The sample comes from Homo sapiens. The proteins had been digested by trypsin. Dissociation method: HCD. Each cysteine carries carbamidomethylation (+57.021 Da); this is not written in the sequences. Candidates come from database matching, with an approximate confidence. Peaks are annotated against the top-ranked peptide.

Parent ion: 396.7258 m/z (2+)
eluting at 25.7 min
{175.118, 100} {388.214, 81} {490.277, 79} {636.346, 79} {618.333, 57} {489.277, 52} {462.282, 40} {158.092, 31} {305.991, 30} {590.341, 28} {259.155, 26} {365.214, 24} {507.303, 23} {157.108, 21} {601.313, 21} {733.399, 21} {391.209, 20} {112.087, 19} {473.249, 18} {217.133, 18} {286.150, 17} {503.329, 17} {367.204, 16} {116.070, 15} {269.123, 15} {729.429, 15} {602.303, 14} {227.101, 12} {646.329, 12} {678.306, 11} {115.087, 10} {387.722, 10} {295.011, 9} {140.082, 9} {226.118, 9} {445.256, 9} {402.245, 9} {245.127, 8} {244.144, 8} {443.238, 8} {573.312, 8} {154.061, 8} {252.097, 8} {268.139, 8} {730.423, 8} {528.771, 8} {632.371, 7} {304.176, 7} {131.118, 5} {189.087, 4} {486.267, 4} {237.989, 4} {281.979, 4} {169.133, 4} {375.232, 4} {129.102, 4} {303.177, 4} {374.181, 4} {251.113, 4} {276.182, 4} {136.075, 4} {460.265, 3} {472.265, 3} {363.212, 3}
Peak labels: 175.118 (y1 +R), 303.177 (y2 +Q), 402.245 (y3 +V), 489.277 (y4 +S), 636.346 (y5 +F), 304.176 (b2 +RF), 391.209 (b3 +S), 490.277 (b4 +V), 618.333 (b5 +Q), 157.108 (y1-H2O), 158.092 (y1-NH3), 286.150 (y2-NH3), 374.181 (b3-NH3), 472.265 (b4-H2O), 473.249 (b4-NH3), 601.313 (b5-NH3), 276.182 (a2), 363.212 (a3), 462.282 (a4), 590.341 (a5), 387.722 (prec-H2O^2), 388.214 (prec-NH3^2), 112.087 (imm(R-NH3))
Top candidate: RFSVQR (0.98)
Chemical formula: C34H57N13O9; Error: -4.0 ppm; Matched intensity: 62%; Bonds covered: 5 of 5